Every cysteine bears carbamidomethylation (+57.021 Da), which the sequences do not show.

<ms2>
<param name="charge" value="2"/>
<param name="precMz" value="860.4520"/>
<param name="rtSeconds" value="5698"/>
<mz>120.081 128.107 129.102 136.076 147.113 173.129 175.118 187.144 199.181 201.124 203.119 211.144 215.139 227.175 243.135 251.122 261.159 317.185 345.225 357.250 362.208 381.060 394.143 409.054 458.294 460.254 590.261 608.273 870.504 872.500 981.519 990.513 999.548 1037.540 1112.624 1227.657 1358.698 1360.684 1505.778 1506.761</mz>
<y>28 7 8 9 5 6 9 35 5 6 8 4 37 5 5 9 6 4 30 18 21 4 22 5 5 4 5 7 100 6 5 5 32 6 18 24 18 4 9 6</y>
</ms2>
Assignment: TLFMDLEPTVIDGIR (99%)
Modifications: none
Formula: C77H126N18O24S
Precursor mass error: -1.1 ppm
Share of listed intensity explained: 77%
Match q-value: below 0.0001
Fragment ions:
ion	m/z
imm. F	120.081
int. TV-CO	173.129
y1	175.118
a2	187.144
int. TV	201.124
b2	215.139
int. LE	243.135
int. LF	261.159
y3	345.225
b3	362.208
int. FMD	394.143
y4	460.254
b5-H2O	590.261
b5	608.273
y8	870.504
y9	999.548
y10	1112.624
y11	1227.657
y12	1358.698
y13	1505.778

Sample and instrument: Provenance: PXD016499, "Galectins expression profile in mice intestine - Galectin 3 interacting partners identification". The sample is from Mus musculus. Sample details: strain: C57BL/6; material: jejunum enterocytes. The peptides come from proteins digested with trypsin. The technique used to fragment the peptides was HCD.